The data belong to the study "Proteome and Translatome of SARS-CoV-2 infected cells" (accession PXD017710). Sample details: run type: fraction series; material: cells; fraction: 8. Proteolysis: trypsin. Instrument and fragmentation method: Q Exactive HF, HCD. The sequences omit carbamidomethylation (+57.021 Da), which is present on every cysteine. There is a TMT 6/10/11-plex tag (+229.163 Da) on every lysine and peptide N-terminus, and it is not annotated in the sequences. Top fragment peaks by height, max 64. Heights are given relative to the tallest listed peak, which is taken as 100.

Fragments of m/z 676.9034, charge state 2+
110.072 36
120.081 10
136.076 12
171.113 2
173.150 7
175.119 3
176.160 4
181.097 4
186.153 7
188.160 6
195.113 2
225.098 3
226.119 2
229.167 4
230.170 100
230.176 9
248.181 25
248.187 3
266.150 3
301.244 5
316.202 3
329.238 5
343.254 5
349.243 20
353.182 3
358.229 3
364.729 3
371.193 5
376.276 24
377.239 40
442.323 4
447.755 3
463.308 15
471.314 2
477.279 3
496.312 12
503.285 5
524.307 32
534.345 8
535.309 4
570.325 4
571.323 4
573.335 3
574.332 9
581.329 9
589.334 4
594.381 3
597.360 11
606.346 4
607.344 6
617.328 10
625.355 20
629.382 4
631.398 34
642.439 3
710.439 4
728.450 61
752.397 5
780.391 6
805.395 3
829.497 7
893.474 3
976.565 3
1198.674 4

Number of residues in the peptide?
It has 8 residues.

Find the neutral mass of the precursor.
The neutral mass is 1351.792 Da, from (m/z − 1.00728) × 2.

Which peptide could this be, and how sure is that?
FFTPPASK (prob. 0.99)

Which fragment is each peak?
120.081: immonium F; 195.113: internal PP; 230.170: whole tag; 266.150: internal PPA; 316.202: y4²⁺; 349.243: a1; 353.182: internal PPAS; 364.729: y5²⁺; 376.276: y1; 377.239: b1; 463.308: y2; 496.312: a2; 524.307: b2; 534.345: y3; 597.360: a3; 607.344: b3-H2O; 625.355: b3; 631.398: y4; 710.439: y5-H2O; 728.450: y5; 829.497: y6; 976.565: y7

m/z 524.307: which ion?
That peak, m/z 524.307, is b2: the first 2 residues (FF), charge 1+.